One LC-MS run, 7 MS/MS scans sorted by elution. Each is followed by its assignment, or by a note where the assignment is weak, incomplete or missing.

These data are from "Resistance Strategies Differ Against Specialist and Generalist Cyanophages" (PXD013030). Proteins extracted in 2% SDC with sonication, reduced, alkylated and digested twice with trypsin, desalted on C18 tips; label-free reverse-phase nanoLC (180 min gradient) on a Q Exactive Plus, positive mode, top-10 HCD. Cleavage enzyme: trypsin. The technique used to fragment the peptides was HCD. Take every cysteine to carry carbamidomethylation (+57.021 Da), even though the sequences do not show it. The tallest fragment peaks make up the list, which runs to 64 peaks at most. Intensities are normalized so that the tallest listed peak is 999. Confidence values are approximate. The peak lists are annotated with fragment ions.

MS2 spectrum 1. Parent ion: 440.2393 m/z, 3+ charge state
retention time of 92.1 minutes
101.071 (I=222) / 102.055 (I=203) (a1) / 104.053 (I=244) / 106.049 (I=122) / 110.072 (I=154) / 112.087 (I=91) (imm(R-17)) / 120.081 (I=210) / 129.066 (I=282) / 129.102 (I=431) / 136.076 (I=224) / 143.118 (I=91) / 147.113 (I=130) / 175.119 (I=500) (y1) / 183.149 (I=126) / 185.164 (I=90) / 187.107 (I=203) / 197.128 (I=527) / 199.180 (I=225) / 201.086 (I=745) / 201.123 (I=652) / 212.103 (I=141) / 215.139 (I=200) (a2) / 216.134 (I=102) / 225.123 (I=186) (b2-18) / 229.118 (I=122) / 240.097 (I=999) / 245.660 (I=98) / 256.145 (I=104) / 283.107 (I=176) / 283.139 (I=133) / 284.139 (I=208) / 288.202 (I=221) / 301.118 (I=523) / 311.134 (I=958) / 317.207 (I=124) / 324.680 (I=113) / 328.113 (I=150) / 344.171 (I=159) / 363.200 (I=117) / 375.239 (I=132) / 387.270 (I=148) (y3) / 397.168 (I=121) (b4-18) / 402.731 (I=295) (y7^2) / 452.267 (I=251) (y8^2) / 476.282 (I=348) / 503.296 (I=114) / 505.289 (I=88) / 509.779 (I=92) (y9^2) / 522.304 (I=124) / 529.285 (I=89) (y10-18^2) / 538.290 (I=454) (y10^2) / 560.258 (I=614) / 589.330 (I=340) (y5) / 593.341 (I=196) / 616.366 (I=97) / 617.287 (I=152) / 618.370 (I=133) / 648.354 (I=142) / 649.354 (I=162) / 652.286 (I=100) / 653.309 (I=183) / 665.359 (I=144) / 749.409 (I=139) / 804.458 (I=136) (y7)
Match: ELGDVSKSDLVR via the M+1 peak
Estimated confidence: 99%
Next best: nothing close
Molecular formula: C55H96N16O21; Calculated mass: 1316.6936 Da

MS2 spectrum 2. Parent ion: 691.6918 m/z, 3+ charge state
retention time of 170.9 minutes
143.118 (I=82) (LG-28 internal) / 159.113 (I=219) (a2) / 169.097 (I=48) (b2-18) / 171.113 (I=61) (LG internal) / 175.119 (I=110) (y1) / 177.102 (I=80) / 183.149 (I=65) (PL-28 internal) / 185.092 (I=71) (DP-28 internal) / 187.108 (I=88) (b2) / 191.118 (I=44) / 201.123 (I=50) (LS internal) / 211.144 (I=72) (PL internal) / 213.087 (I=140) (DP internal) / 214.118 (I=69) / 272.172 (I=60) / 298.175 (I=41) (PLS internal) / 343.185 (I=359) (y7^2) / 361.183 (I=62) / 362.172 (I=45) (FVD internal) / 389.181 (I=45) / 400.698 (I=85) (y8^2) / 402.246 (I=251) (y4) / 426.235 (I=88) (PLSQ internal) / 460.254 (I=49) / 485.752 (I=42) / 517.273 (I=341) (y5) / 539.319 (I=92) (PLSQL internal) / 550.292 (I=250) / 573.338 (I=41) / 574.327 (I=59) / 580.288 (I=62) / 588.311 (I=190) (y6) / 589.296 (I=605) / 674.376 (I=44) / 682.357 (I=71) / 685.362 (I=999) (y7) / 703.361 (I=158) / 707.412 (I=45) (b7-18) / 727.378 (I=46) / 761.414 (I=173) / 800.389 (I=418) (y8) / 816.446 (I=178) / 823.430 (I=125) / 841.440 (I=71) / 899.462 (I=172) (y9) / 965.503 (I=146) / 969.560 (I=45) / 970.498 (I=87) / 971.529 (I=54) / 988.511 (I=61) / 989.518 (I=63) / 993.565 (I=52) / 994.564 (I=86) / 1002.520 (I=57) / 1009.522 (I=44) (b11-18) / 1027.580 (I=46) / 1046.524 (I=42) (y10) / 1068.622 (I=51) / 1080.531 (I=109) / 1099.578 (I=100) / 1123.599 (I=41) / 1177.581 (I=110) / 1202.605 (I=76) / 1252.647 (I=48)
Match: SVPLSQLGTGSFVDPAN[Deamidated]GVAR
Estimated confidence: 90%
Next best: nothing close
Molecular formula: C90H145N25O31; Calculated mass: 2072.0538 Da

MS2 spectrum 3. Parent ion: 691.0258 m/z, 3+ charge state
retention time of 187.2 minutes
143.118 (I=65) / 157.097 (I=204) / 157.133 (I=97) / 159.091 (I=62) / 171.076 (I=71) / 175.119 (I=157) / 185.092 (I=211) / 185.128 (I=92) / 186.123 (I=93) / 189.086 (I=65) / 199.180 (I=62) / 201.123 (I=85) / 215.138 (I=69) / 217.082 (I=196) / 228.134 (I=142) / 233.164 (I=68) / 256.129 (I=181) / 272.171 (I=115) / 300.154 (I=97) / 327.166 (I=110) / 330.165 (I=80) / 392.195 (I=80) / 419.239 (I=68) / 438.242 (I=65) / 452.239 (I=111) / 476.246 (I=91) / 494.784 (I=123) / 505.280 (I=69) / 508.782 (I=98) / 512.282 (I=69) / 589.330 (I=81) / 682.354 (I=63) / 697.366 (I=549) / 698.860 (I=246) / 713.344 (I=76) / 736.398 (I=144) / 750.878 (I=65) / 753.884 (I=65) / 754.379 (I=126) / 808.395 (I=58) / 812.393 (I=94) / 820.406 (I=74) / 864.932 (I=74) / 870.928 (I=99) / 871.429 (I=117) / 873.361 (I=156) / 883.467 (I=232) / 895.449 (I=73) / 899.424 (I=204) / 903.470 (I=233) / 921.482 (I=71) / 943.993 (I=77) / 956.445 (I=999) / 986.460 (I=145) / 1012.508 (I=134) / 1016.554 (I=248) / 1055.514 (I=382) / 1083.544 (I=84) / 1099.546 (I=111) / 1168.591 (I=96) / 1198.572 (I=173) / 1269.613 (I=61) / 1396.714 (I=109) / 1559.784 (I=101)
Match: unidentified

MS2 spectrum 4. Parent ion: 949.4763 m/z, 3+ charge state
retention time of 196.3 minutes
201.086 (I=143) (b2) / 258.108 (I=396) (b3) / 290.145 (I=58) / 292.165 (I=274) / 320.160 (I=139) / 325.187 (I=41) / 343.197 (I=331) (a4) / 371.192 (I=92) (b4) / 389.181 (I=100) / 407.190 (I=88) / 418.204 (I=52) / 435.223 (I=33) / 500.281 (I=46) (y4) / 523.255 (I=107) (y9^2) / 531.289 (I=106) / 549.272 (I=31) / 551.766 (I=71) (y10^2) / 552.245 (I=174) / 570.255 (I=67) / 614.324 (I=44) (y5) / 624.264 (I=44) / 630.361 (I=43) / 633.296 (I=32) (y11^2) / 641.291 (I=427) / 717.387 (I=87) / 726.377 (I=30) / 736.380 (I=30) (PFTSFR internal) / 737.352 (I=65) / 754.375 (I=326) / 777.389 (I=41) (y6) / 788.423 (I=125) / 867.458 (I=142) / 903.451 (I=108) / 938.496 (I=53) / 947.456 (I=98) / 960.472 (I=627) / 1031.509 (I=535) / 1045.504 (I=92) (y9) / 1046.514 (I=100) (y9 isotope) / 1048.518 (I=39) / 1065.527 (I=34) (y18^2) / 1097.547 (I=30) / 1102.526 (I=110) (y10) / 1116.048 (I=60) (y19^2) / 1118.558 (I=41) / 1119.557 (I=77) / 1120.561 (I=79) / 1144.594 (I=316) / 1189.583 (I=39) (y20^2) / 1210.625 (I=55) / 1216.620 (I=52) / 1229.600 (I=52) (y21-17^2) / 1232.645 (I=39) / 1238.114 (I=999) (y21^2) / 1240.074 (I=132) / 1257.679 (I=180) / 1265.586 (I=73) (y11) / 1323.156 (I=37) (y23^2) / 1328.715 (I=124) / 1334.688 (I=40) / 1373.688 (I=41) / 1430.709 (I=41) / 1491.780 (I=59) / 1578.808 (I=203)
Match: AEGIPFTSFRPTYIYGPGNYNPVER via the M+1 peak
Estimated confidence: 90%
Next best: nothing close
Molecular formula: C132H189N33O38; Calculated mass: 2844.3871 Da

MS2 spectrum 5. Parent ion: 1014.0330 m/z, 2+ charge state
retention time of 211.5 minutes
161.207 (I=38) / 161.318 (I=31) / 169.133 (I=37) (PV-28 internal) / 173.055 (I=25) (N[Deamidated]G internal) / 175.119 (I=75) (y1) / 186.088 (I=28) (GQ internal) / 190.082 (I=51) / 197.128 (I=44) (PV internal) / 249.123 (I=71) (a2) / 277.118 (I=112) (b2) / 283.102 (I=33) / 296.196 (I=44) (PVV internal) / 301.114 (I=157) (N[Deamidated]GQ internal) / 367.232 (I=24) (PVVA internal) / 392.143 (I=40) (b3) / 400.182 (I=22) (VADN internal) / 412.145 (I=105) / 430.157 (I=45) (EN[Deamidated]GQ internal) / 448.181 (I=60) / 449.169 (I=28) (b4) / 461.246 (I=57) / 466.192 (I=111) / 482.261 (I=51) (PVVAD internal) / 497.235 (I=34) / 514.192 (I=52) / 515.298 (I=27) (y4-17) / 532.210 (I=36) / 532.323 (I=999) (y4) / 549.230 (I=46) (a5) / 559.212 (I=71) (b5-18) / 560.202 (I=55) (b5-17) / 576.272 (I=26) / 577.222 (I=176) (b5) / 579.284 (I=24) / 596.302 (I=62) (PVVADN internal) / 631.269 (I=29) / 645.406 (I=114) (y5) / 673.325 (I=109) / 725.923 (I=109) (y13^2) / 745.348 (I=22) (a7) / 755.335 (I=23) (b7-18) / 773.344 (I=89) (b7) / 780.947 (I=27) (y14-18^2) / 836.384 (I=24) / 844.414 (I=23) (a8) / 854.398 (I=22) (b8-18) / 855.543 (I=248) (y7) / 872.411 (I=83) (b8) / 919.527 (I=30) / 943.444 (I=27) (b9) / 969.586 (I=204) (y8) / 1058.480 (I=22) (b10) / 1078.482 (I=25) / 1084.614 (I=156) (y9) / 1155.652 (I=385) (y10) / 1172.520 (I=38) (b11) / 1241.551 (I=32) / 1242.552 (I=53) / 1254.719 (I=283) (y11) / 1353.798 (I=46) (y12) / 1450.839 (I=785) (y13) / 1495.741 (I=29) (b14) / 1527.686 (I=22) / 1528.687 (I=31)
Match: FEN[Deamidated]GQPVVADNPIIPFIR
Estimated confidence: 99%
Next best: nothing close
Molecular formula: C94H143N23O27; Calculated mass: 2026.0524 Da

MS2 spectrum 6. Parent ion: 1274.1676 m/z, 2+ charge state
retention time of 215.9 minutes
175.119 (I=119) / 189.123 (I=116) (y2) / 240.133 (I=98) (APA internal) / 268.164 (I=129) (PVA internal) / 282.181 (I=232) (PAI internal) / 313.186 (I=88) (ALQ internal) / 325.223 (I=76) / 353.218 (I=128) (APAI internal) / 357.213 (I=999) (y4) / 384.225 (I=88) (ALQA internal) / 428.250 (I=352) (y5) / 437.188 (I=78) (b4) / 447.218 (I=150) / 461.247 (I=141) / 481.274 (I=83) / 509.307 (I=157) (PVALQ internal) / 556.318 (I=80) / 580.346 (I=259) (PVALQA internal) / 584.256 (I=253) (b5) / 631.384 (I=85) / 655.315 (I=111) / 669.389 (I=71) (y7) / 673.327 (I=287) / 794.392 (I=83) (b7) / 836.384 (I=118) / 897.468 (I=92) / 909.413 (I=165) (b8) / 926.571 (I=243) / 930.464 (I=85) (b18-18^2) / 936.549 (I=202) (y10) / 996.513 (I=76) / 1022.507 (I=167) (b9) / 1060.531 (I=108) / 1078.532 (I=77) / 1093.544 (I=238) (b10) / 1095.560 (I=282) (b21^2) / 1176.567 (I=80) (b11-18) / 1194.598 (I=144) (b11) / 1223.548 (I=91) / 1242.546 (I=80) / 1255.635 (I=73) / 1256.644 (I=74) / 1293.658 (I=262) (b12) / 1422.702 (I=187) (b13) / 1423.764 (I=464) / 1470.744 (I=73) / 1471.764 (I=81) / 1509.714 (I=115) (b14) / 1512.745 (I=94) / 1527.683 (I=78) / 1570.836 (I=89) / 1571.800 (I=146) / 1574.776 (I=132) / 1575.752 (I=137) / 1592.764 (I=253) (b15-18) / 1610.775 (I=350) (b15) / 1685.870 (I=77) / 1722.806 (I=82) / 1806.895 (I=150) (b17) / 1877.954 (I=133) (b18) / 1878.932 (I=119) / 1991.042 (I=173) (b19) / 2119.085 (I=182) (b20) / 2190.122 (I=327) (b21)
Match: NAHNFPLDLATVESTPVALQAPAIG via the M+1 peak
Estimated confidence: 99%
Next best: nothing close
Molecular formula: C114H180N30O36; Calculated mass: 2545.3177 Da

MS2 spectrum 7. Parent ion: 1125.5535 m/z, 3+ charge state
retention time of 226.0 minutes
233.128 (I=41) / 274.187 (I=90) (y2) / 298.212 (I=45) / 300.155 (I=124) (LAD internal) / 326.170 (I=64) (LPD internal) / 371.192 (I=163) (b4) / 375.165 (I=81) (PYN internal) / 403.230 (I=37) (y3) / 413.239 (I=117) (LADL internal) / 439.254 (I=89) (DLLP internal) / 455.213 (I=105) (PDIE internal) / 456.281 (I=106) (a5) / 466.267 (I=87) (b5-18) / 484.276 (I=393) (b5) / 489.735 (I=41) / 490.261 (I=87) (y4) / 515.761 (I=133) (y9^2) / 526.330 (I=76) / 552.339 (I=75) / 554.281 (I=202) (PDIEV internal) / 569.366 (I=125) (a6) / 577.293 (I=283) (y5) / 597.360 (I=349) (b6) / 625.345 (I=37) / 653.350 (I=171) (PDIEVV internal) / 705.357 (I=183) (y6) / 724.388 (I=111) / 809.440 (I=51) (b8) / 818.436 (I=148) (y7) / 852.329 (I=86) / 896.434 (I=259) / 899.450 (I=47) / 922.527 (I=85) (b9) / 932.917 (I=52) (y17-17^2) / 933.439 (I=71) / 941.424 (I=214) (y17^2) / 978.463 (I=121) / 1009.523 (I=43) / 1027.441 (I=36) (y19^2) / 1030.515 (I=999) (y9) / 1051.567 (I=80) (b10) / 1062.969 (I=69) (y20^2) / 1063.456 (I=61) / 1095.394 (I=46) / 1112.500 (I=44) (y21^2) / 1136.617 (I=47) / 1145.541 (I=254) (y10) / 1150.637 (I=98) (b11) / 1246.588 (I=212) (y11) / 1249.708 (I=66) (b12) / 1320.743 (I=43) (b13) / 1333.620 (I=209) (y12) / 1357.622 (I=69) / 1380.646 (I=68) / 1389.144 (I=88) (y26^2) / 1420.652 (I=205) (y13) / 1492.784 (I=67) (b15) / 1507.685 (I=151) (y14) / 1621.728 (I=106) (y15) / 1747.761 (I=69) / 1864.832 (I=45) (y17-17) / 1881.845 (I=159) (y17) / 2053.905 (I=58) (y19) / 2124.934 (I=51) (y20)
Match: ALADLLPDIEVVAGDPYNSSSTDPDLQSSEVR via the M+1 peak
Estimated confidence: 99%
Next best: nothing close
Molecular formula: C144H229N37O56; Calculated mass: 3372.6209 Da